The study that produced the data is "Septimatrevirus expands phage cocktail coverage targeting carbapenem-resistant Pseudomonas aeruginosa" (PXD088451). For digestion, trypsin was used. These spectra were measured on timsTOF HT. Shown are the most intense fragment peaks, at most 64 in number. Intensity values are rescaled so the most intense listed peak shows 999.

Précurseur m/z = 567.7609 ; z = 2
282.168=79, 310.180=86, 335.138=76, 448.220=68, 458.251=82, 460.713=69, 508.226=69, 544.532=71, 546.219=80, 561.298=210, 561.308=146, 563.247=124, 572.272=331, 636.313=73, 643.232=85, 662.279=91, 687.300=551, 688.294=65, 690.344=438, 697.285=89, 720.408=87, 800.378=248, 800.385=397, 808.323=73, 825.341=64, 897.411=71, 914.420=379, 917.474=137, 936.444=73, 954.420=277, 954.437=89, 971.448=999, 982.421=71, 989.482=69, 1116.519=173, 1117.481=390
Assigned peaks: y8 971.45 | y5 687.30 | y6 800.39 | y7 914.42 | y4 572.27 | y8-NH3 954.42 | b5 563.25 | y2 310.18 | b5-NH3 546.22 | b3 335.14 | b7-NH3 808.32 | b4 448.22 | b7 825.34
Interpretation: YGNLDDFYK (high, 99%)
PTMs: none | Molecular formula: C53H71N11O17 | Monoisotopic mass: 1133.5029 Da | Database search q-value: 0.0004 | Cleavage: one end was not made by the enzyme | Order not shown by the fragments: D6-F7, Y8-K9